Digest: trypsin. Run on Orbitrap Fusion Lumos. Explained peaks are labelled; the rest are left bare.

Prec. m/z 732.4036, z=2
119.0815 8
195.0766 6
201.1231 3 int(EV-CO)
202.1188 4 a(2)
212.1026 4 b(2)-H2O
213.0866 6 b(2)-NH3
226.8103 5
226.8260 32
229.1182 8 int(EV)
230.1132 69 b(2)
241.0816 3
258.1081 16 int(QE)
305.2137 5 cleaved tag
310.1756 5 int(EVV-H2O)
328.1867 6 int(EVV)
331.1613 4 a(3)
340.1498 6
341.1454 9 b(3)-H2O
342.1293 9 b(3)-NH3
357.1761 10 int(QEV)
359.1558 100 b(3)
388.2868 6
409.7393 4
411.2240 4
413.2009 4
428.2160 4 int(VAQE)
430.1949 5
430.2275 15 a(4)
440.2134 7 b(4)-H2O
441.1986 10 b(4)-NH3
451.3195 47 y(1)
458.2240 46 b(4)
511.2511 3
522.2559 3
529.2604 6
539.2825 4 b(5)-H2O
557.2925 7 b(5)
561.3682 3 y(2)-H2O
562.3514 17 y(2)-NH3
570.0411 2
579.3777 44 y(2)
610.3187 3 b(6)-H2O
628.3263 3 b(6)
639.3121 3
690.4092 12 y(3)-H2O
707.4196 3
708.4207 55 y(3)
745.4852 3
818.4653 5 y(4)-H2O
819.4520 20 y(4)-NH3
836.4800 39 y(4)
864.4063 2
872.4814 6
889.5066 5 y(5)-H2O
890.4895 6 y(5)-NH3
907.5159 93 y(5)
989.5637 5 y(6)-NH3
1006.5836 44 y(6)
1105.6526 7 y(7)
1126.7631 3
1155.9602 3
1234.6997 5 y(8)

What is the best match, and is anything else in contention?
TQEVVAQEQK[TMTpro]
Assignment confidence: very strong, 99%

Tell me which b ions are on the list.
b2, b3, b4, b5 and b6.

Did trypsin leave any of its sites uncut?
None.

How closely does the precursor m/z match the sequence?
The computed m/z is 732.4049; the error is therefore -1.8 ppm.